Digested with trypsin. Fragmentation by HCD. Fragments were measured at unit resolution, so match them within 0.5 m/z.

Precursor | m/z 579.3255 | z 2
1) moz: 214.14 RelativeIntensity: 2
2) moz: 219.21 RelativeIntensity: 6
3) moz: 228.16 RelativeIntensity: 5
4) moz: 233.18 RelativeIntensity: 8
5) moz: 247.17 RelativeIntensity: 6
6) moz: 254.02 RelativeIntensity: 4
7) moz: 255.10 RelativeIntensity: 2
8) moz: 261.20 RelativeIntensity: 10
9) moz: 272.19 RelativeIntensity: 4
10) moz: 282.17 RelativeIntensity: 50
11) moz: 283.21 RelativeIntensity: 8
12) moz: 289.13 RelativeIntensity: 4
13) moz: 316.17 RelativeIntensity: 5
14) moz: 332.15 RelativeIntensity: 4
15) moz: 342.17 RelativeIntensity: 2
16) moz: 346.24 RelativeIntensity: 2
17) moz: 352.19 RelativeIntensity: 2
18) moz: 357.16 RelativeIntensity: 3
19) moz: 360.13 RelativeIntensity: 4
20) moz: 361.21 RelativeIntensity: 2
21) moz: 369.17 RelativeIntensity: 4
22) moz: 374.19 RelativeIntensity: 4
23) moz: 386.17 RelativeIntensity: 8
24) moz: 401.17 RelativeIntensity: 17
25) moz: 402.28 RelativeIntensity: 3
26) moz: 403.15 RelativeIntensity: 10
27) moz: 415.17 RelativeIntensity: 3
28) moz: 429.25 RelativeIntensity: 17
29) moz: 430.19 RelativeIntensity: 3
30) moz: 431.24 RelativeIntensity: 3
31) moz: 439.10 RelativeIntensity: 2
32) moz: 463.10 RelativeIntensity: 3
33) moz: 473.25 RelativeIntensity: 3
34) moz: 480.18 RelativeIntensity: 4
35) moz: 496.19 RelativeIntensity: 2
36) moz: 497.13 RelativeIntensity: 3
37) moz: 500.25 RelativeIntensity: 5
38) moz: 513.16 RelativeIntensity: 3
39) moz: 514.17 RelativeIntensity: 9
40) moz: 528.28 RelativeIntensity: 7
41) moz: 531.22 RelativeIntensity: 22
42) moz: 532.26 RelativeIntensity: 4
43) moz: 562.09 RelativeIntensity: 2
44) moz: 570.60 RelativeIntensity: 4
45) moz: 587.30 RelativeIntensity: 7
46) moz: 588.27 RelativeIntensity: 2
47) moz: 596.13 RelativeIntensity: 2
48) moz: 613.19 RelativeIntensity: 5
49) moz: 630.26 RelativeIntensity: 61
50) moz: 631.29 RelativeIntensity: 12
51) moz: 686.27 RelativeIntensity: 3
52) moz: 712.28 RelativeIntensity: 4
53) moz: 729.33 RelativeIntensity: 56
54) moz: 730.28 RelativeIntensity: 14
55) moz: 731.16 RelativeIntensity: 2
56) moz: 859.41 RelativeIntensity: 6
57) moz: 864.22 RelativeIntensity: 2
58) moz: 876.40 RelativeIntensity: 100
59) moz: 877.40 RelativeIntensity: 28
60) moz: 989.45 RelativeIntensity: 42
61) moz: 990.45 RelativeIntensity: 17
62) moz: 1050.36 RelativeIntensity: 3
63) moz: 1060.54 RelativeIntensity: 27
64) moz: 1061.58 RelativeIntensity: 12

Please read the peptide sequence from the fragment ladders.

For the precursor at m/z 579.3255 in charge state 2+, the neutral mass is 1156.636 Da.

Reading from the C-terminal end, the y series starts at water plus a proton (19.018):
y2 289.13: +270.11 = a gap that could be N + R
y3 403.15: +114.02 = N
y4 531.22: +128.07 = K/Q
y5 630.26: +99.04 = V
y6 729.33: +99.07 = V
y7 876.40: +147.07 = F
y8 989.45: +113.05 = L/I
y9 1060.54: +71.09 = A
Last y ion to MH+: 97.10 = P

Starting from a proton (1.007), the b series reads from the N-terminus:
b(n) 282.17: +281.16 = a gap that this step does not resolve
b(n) 429.25: +147.08 = F
b(n) 528.28: +99.03 = V

Combined: PALFVV(K/Q)N(270.11 Da). These steps give only the mass of each gap. Leu and Ile weigh the same, so both are written L.

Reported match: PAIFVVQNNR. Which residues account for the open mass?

- NR: calculated 270.144, observed 270.11
The whole peptide comes to 1156.635 Da, against 1156.636 measured.

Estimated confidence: secure, 99%
Fragment assignments: 282.17 b3 | 289.13 y2 | 386.17 y3-NH3 | 401.17 a4 | 403.15 y3 | 429.25 b4 | 430.19 b4 iso1 | 500.25 a5 | 513.16 y4-H2O | 514.17 y4-NH3 | 528.28 b5 | 531.22 y4 | 532.26 y4 iso1 | 613.19 y5-NH3 | 630.26 y5 | 631.29 y5 iso1 | 712.28 y6-NH3 | 729.33 y6 | 730.28 y6 iso1 | 859.41 y7-NH3 | 876.40 y7 | 877.40 y7 iso1 | 989.45 y8 | 990.45 y8 iso1 | 1060.54 y9 | 1061.58 y9 iso1